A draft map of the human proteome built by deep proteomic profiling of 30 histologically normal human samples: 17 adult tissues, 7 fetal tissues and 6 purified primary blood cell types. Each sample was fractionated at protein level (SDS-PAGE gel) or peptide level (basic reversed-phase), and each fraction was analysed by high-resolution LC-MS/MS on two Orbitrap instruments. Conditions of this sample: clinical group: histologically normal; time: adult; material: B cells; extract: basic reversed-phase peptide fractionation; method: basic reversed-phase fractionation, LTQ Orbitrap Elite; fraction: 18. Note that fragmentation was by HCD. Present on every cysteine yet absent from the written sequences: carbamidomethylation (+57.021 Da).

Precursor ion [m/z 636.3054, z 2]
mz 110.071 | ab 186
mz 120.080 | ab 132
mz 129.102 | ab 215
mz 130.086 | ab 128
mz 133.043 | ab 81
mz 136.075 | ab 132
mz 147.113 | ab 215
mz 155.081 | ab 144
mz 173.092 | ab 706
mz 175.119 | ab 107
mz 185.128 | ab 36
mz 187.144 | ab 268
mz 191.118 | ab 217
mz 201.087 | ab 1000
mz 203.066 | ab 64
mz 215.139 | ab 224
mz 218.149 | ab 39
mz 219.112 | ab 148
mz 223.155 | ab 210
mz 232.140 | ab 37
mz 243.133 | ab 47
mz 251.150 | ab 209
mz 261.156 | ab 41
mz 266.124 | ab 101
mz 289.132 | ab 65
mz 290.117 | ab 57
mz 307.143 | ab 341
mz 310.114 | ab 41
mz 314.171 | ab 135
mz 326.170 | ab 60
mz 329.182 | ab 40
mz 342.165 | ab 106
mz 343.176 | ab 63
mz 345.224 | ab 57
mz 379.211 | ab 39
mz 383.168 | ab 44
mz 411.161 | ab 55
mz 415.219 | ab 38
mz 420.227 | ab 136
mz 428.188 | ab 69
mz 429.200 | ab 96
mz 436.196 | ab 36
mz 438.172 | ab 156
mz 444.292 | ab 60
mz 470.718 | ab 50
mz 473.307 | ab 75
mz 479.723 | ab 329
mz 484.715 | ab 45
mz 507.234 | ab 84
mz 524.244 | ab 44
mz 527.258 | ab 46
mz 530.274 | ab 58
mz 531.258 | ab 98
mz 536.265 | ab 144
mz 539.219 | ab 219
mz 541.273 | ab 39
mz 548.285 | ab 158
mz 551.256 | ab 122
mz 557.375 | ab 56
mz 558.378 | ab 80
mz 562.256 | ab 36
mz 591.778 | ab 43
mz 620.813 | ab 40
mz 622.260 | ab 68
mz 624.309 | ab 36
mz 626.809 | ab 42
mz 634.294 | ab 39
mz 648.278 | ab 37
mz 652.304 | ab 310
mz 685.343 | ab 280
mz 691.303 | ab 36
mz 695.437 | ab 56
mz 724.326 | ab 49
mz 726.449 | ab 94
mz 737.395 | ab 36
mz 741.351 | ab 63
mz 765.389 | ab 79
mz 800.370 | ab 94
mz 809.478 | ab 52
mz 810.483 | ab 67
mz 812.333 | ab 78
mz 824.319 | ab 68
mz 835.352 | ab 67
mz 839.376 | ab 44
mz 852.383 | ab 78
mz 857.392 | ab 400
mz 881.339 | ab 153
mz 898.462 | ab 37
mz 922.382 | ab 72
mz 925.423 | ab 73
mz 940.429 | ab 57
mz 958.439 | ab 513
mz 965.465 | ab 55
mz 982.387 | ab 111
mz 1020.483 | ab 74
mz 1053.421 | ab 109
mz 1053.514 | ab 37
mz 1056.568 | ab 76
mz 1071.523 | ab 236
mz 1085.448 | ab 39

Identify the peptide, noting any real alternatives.
AELTGDHQLCK
Confidence in the match: high

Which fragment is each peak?
imm H = 110.071, y1-H2O = 129.102, y1-NH3 = 130.086, imm C(cam) = 133.043, y1 = 147.113, a2 = 173.092, int. LT-CO = 187.144, b2 = 201.087, int. LT = 215.139, int. EL = 243.133, int. HQ = 266.124, y2-H2O = 289.132, y2-NH3 = 290.117, y2 = 307.143, int. GDH = 310.114, b3 = 314.171, y5^2 = 343.176, int. HQL = 379.211, int. TGDH = 411.161, b4 = 415.219, y3 = 420.227, y7^2 = 429.200, int. GDHQ = 438.172, y8-H2O^2 = 470.718, y8^2 = 479.723, y9-H2O^2 = 527.258, y4-H2O = 530.274, y4-NH3 = 531.258, y9^2 = 536.265, y4 = 548.285, y10-H2O^2 = 591.778, y5 = 685.343, b7 = 724.326, y6 = 800.370, b8-NH3 = 835.352, y7-H2O = 839.376, b8 = 852.383, y7 = 857.392, y8-H2O = 940.429, y8 = 958.439, b9 = 965.465, y9-H2O = 1053.514, y9 = 1071.523

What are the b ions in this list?
b2, b3, b4, b7, b8 and b9.

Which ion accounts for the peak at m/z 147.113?
m/z 147.113, ion y1, the last residue (K), charge 1+.